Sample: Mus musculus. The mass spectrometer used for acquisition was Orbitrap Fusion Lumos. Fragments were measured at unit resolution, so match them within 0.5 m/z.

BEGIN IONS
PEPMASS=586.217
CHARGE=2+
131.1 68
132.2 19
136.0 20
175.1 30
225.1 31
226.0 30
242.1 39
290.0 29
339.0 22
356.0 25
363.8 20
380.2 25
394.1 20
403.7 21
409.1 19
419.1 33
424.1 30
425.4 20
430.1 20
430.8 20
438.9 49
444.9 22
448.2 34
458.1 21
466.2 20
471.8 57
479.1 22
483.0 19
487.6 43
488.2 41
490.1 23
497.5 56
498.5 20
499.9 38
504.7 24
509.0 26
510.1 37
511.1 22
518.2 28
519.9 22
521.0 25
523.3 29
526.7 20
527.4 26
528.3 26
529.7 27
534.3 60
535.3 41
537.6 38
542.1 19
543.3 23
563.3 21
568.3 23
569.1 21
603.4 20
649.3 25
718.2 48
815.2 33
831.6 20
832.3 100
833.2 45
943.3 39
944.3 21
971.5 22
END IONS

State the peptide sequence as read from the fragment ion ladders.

Since the precursor at m/z 586.217 has charge 2+, its neutral mass is 1170.419 Da.

y-ion series, C-terminus onward, starting at 19.018 (water plus a proton):
y1 175.1: +156.1 = R
y2 290.0: +114.9 = D
y3 419.1: +129.1 = E
y4 534.3: +115.2 = D
y5 649.3: +115.0 = D
Last y -> MH+ (whole peptide): 522.1 = a stretch that the mass alone does not identify

From the N-terminus, the b series, with one proton (1.007) as its origin:
b2 242.1: +241.1 = a mass that would fit K/Q + L/I
b3 356.0: +113.9 = N
b ion 523.3: +167.3 = a stretch that the mass alone does not identify

Sequence with mass gaps: [gap 241.1]N[gap 167.3]DDEDR.

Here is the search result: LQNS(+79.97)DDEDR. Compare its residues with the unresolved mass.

Gap 241.1 -> LQ (241.143)
Gap 167.3 -> S(+79.97) (166.998)
Peptide mass: 1170.419 Da (calculated).

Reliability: 99%
Fragment matches:
175.1 → y1+
290.0 → y2+
419.1 → y3+
534.3 → y4+
649.3 → y5+
529.7 → y8++
242.1 → b2+
356.0 → b3+
523.3 → b4+
718.2 → y6-H3PO4+
832.3 → y7-H3PO4+
225.1 → b2-NH3+
339.0 → b3-NH3+
537.6 → precursor-H3PO4++
833.2 → y7-H3PO4+ 13C